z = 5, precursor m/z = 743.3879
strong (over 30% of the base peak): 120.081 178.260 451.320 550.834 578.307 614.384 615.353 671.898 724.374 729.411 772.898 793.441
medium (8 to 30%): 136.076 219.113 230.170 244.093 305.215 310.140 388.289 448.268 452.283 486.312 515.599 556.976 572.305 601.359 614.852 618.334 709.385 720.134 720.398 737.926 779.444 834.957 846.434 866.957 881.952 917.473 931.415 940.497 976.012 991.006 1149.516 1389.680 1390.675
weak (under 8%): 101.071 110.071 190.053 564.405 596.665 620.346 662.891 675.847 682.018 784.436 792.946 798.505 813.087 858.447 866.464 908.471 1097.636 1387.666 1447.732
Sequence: [+304.2071]-FSK[+304.2071]EEIDQM[+15.9949]FAAFPPDVTGNLDYK[+304.2071], carrying a sodium ion in place of a proton (+21.982 Da) at an undetermined site
Confidence: fairly high
Protein: Myosin regulatory light chain 2, ventricular/cardiac muscle isoform (Myl2, P51667)
Residues: 130-153
Measured neutral mass: 3711.903 Da
Fragment ions: y1 = 451.320, y2 = 614.384, y3 = 729.411, y9^2 = 675.847, y10 = 1447.732, y10^2 = 724.374, y11^2 = 772.898, y12^2 = 846.434, y13^2 = 881.952, y14^2 = 917.473, y15^2 = 991.006, b1 = 452.283, b3^2 = 486.312, b4^2 = 550.834, b5^2 = 615.353, b6^2 = 671.898, b8^2 = 793.441, b9^2 = 866.957, b10^2 = 940.497, b11^2 = 976.012, y14-H2O^2 = 908.471, b6-H2O^2 = 662.891, b8-H2O^2 = 784.436, b9-NH3^2 = 858.447, int FA = 219.113, int DQ = 244.093, imm(Q) = 101.071, imm(F) = 120.081, imm(Y) = 136.076, tag ion = 305.215

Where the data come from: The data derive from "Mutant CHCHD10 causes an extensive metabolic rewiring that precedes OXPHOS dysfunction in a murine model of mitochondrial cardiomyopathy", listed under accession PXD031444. Sample from Mus musculus. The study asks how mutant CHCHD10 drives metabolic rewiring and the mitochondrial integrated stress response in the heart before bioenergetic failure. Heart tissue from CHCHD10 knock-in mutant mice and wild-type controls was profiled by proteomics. Sample conditions: material: heart. The proteins were cleaved with trypsin. The instrument was Orbitrap Fusion Lumos, and the fragmentation method was HCD.